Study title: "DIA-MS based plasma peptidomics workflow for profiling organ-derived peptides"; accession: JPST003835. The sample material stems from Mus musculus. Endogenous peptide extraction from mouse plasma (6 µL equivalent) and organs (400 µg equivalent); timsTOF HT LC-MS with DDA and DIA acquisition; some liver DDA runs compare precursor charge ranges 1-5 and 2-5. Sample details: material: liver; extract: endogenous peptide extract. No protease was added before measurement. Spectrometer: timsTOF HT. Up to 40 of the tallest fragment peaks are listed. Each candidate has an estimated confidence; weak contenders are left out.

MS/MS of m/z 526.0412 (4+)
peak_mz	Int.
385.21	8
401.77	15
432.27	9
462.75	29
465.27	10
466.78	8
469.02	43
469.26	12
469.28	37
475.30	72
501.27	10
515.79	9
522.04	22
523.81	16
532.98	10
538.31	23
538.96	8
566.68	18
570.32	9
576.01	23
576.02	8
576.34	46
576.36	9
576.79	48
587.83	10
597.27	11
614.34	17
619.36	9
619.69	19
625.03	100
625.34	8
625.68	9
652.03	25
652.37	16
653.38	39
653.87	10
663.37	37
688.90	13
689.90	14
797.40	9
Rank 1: [Acetyl]-ADPRDKALQDYRKKLLE - 99%
Modifications: acetylation on the N-terminus | Formula: C92H153N27O29 | Theoretical neutral mass: 2100.1328 Da | Bond coverage: 8 of 16 | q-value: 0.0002 | Source protein: 26S proteasome regulatory subunit 10B (Psmc6, P62334) | Protein positions: 2-18 | Observed mass: 2100.136 Da
Interpreted peaks: y7-NH3(2+) at 466.78 | y15(4+) at 469.02 | y15(4+) M+1 at 469.28 | y7(2+) at 475.30 | y8-H2O(2+) at 523.81 | internal-YRKK at 576.36 | b10(2+) at 576.79 | y9-H2O(2+) at 587.83 | b5 at 597.27 | b15(3+) at 614.34 | y15(3+) at 625.03 | b16(3+) at 652.03 | y10(2+) at 653.38 | y16(3+) at 663.37 | y11(2+) at 688.90